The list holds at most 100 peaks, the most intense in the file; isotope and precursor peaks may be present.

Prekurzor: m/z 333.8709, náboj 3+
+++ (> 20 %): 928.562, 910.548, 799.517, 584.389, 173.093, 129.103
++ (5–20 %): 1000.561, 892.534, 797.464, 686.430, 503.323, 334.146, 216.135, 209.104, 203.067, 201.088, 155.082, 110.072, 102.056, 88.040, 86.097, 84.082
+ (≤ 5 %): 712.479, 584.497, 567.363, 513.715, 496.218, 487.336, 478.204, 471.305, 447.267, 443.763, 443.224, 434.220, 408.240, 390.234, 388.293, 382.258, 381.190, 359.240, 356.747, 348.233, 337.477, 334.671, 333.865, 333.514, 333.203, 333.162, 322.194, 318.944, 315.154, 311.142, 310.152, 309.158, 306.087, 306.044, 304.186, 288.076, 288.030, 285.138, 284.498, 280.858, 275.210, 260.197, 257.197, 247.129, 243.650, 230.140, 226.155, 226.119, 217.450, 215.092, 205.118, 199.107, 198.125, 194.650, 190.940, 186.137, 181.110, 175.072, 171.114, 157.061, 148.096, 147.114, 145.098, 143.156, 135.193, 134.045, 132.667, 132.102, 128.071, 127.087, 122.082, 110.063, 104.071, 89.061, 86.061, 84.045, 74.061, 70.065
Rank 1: AESKPKRAI
Estimated confidence: almost certain, 99%
Lower-ranked matches: none found
Modified residues: none
Elemental formula: C43H78N14O13
Error: +3.6 ppm
Intensity explained: 59%
Bond coverage: 8 of 8
Organism: Homo sapiens
Order not shown by the fragments: none
Fragment assignments:
- y1, 132.10
- y3, 359.24
- y4, 487.34
- y5, 584.39
- y6, 712.48
- y6(2+), 356.75
- y7, 799.52
- y8, 928.56
- b2, 201.09
- b7, 797.46
- y5-NH3, 567.36
- y6-NH3(2+), 348.23
- y8-H2O, 910.55
- b7-H2O(2+), 390.23
- a2, 173.09
- internal SK-H2O, 198.13
- internal SK, 216.14
- internal KP, 226.16
- internal PKR, 382.26
- immonium P, 70.07
- immonium E-H2O, 84.05
- immonium K-NH3, 84.08
- immonium L/I, 86.10
- immonium E, 102.06

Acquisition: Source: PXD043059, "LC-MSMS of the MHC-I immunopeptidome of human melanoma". The sample was sourced from Homo sapiens. Experimental condition: extract: MHC class I immunoprecipitated peptides. Enzyme field: none; sample not digested. Recorded on orbitrap.